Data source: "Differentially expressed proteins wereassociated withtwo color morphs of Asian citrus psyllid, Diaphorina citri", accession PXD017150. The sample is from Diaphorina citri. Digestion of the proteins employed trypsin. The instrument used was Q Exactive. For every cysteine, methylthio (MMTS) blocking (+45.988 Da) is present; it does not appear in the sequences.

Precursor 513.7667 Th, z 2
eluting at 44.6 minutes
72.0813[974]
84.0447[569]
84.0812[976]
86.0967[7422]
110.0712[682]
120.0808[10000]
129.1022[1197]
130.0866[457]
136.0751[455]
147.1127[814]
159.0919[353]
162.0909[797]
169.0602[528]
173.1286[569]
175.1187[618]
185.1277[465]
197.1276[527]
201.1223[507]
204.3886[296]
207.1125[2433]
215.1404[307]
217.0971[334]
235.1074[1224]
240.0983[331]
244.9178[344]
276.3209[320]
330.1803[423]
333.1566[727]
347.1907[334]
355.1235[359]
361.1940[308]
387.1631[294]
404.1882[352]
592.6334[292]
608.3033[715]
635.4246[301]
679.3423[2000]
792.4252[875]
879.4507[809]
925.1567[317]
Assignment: FSIANFAEK 0.99
Modifications: none
Monoisotopic mass: 1025.5182 Da
Mass error: +0.6 ppm
Share of listed intensity explained: 79%
Backbone bonds with an ion: 6 of 8
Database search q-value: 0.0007
Neutral mass: 1025.519 Da
Annotation: immonium E-H2O at 84.0447, immonium K-NH3 at 84.0812, immonium L/I at 86.0967, immonium F at 120.0808, y1-H2O at 129.1022, y1-NH3 at 130.0866, y1 at 147.1127, int. SI-CO at 173.1286, int. IA at 185.1277, int. SI at 201.1223, a2 at 207.1125, b2-H2O at 217.0971, b2 at 235.1074, b3-H2O at 330.1803, int. ANF at 333.1566, y3 at 347.1907, y5 at 608.3033, y6 at 679.3423, y7 at 792.4252, y8 at 879.4507